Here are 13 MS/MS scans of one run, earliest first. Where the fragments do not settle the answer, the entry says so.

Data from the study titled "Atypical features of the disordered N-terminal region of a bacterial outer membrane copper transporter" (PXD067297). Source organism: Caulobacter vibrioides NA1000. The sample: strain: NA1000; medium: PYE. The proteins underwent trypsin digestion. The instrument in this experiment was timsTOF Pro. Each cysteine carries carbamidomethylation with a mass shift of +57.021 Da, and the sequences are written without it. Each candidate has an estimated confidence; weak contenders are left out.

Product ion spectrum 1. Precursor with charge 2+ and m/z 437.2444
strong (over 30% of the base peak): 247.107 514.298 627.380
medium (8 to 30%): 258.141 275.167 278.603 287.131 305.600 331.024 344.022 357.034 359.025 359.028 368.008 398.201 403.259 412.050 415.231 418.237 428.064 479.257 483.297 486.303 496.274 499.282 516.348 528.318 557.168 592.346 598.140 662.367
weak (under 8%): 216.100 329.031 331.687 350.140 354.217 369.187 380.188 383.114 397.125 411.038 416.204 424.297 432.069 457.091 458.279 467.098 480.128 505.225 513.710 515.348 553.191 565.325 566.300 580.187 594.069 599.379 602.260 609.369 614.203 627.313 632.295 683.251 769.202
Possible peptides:
#1 KQSAVIPM, probability 0.25
Ions assigned:
y2: 247.11
b4-NH3: 398.20
b4: 415.23
a5: 486.30
b5: 514.30
b6-H2O: 609.37
b6: 627.38

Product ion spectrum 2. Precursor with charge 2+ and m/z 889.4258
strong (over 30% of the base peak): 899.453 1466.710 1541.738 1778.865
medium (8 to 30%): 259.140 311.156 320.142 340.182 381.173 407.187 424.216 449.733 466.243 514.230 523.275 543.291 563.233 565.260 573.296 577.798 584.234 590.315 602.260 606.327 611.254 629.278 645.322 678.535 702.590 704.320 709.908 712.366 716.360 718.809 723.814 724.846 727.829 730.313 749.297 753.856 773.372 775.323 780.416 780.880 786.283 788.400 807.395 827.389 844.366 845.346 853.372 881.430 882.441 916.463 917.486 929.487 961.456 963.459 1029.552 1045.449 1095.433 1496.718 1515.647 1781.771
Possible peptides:
#1 QSLSATGATVLDADQTAE, probability 0.80
Ions assigned:
y3: 320.14
y5: 563.23
b7: 645.32
b8: 716.36
y7: 749.30
y8-H2O: 844.37
y8-NH3: 845.35
b10-NH3: 899.45
b10: 916.46
y9: 961.46
b11: 1029.55
y10-NH3: 1045.45
b16-H2O: 1541.74

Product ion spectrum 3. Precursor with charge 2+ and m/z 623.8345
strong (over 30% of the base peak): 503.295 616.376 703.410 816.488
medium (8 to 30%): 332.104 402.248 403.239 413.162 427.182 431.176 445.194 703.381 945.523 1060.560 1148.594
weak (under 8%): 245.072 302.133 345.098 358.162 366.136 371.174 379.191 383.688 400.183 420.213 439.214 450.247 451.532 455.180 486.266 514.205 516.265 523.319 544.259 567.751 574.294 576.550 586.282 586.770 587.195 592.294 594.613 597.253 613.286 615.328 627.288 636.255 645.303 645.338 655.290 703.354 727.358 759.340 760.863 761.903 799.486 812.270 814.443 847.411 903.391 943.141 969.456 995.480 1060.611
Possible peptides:
#1 VSDQ(deam)LSLTGGLR, probability 0.99
Modified residues: deamidation on Q4 | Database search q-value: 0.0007 | Organism: Caulobacter vibrioides
Ions assigned:
b3: 302.13
internal DQ(deam)L: 358.16
y4: 402.25
b4-H2O: 413.16
b4: 431.18
internal SDQ(deam)L: 445.19
y5-NH3: 486.27
y5: 503.30
a5: 516.27
b5: 544.26
y11++: 574.29
b6-H2O: 613.29
p-NH3++: 615.33
y6: 616.38
y7: 703.41
b7-NH3: 727.36
y8: 816.49
y9: 945.52
y10: 1060.56

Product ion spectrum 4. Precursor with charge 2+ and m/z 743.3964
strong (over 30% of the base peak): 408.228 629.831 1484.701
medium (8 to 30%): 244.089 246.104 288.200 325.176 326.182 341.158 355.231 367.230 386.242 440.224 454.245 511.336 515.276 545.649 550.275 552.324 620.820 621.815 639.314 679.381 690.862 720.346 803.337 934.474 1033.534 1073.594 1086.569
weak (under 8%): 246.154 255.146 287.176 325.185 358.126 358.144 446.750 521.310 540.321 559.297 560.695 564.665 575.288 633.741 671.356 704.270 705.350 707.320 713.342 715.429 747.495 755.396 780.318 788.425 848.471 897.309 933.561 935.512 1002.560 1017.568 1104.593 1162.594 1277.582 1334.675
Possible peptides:
#1 AGVPGAVTIATNMAGR, probability 0.80
Ions assigned:
b4: 325.19
b7: 552.32
y13-H2O++: 620.82
y13++: 629.83
y7: 720.35
y9: 934.47
y10: 1033.53
y11-H2O: 1086.57
y11: 1104.59

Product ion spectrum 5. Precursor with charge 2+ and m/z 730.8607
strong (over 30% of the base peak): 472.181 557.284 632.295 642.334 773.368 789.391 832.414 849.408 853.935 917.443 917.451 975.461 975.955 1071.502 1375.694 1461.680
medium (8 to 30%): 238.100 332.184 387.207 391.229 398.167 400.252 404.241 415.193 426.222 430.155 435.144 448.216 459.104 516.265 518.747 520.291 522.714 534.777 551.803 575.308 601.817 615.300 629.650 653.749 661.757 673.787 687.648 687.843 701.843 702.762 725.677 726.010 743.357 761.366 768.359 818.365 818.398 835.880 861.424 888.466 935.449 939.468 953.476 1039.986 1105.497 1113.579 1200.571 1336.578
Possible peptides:
#1 AEDIVSGTGGVVDIE, probability 0.50
Ions assigned:
b6: 615.30
b8: 773.37
y8: 789.39
b13: 1200.57

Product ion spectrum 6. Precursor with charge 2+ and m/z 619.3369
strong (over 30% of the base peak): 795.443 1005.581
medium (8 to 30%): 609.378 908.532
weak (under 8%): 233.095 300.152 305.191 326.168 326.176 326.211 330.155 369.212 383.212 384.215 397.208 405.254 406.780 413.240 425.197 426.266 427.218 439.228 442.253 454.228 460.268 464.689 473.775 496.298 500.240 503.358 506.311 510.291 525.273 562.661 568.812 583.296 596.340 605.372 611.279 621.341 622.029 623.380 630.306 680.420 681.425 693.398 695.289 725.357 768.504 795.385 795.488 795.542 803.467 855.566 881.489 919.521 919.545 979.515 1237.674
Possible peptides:
#1 TMPLDALIAHR, probability 0.99
Modified residues: none | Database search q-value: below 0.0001 | Organism: Caulobacter vibrioides
Ions assigned:
b2: 233.10
internal LDA: 300.15
y5++: 305.19
internal PLD: 326.17
y3: 383.21
internal PLDA: 397.21
internal LDAL: 413.24
y4: 496.30
internal PLDAL: 510.29
y10++: 568.81
y5: 609.38
b6-H2O: 611.28
y6: 680.42
y7: 795.44
y8: 908.53
y9: 1005.58
p: 1237.67

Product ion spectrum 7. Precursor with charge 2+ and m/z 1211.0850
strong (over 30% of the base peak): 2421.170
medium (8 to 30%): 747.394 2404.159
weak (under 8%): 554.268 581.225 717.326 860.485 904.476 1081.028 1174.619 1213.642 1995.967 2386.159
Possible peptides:
#1 VYYQYGNTNGSNSLLGDTSLVR, probability 0.60
Ions assigned:
b4: 554.27
b5: 717.33
y7: 747.39
y8: 860.49
y19: 1995.97
p: 2421.17

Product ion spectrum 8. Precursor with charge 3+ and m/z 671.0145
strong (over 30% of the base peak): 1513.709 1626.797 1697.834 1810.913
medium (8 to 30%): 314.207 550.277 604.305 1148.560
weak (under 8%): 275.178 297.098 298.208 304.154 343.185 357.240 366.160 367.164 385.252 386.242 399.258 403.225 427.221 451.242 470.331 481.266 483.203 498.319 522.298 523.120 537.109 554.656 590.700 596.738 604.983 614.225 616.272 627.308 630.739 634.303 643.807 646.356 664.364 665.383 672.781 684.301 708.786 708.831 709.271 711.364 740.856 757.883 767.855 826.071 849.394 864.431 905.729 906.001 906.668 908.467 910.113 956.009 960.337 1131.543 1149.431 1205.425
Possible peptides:
#1 TVLALPMHPYLGAEDQQK, probability 0.80
Ions assigned:
b3: 314.21
internal PMH: 366.16
y3: 403.23
y11-H2O++: 634.30
y12++: 708.83
y10-NH3: 1131.54
y10: 1148.56
y13: 1513.71
y14: 1626.80
y15: 1697.83
y16: 1810.91

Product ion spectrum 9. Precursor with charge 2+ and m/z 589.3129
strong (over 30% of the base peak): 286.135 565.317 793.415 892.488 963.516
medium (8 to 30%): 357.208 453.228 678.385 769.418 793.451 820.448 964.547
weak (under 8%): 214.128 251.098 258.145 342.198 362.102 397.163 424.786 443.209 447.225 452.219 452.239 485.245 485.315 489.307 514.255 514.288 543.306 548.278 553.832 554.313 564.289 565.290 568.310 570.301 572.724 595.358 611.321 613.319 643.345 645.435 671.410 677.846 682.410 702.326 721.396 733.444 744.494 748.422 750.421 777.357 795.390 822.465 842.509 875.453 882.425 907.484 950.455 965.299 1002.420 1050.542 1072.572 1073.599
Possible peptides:
#1 DVAVDLLNYR, probability 0.99
Modified residues: none | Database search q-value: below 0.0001 | Organism: Caulobacter vibrioides
Ions assigned:
a3: 258.15
b3: 286.14
internal DLL: 342.20
y3: 452.22
y4-NH3: 548.28
y4: 565.32
b6: 613.32
y5: 678.39
y6: 793.42
y7-NH3: 875.45
y7: 892.49
y8: 963.52

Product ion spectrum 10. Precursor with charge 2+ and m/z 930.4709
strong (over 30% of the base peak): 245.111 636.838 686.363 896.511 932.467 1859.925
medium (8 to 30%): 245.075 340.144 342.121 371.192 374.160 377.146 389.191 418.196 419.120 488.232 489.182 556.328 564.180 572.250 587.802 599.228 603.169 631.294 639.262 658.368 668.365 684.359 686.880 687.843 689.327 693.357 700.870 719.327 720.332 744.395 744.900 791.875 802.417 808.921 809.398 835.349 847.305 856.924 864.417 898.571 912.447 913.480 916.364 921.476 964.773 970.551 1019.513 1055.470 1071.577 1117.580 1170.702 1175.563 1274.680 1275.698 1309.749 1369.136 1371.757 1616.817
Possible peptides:
#1 MADVLRPLGYGVVDEPE, probability 0.60
Ions assigned:
y2: 245.11
internal GVVD: 371.19
y3: 374.16
y4: 489.18
b12++: 636.84
a6: 658.37
b6-H2O: 668.37
b6: 686.36
b16++: 856.92
b8: 896.51
p-H2O++: 921.48
b13: 1371.76
p: 1859.93

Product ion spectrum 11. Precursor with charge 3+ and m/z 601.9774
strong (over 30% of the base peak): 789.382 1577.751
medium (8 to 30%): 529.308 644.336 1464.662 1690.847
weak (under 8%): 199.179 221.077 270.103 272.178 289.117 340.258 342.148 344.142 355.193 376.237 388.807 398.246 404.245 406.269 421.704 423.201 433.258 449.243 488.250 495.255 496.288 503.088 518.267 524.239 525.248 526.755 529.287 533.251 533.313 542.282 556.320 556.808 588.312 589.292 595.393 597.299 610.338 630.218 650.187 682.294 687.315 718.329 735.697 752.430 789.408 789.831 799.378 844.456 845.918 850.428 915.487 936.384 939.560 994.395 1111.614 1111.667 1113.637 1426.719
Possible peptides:
#1 IILADEPVASLDPVSAR + a potassium ion in place of a proton (+37.956 Da) (site open), probability 0.90
Organism: Caulobacter vibrioides
Ions assigned:
a2: 199.18
b3: 340.26
y9-H2O++: 449.24
y5: 529.31
y6: 644.34
y15++: 789.38
y8: 844.46
y16++: 845.92
y9: 915.49
y11: 1111.61
y14: 1464.66
y15: 1577.75
y16: 1690.85

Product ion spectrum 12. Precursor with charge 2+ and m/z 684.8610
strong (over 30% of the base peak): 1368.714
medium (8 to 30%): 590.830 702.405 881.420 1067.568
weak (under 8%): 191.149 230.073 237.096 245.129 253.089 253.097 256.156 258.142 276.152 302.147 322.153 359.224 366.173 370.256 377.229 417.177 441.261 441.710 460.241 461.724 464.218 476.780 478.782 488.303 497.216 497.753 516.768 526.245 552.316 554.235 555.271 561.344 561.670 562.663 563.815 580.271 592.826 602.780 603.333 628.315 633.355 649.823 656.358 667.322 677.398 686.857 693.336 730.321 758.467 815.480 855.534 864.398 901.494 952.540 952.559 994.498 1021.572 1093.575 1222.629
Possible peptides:
#1 GMIDHIVDLVEK, probability 0.99
Modified residues: none | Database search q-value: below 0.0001 | Organism: Caulobacter vibrioides
Ions assigned:
y2-H2O: 258.14
y2: 276.15
internal IDH: 366.17
b4: 417.18
y8++: 476.78
y4: 488.30
internal MIDH: 497.22
b9++: 497.75
a5: 526.25
b5: 554.24
y10++: 590.83
y5: 603.33
y11++: 656.36
b6: 667.32
y6: 702.41
y7: 815.48
b8: 881.42
y8: 952.54
b9: 994.50
y9: 1067.57
b10: 1093.58
b11: 1222.63
p: 1368.71

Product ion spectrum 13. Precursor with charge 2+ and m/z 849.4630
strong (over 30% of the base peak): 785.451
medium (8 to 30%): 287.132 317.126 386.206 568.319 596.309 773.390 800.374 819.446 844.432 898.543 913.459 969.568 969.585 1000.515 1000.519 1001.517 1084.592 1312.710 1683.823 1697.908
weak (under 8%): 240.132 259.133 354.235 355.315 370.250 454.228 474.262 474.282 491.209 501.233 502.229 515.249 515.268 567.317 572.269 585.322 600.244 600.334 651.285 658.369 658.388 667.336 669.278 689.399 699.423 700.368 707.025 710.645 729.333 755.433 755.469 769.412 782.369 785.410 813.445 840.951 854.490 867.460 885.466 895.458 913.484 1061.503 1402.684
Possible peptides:
#1 GSAAVDLN(deam)AIPTIALDR, probability 0.90
Modified residues: deamidation on N8 | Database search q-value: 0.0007 | Organism: Caulobacter vibrioides
Ions assigned:
b4: 287.13
b5: 386.21
y4: 474.26
b6: 501.23
b7-H2O: 596.31
b8: 729.33
b9-H2O: 782.37
y7: 785.45
b9: 800.37
p-NH3++: 840.95
a10: 885.47
b10-H2O: 895.46
y8: 898.54
b10: 913.46
y9: 969.57
y10: 1084.59
y12: 1312.71
p: 1697.91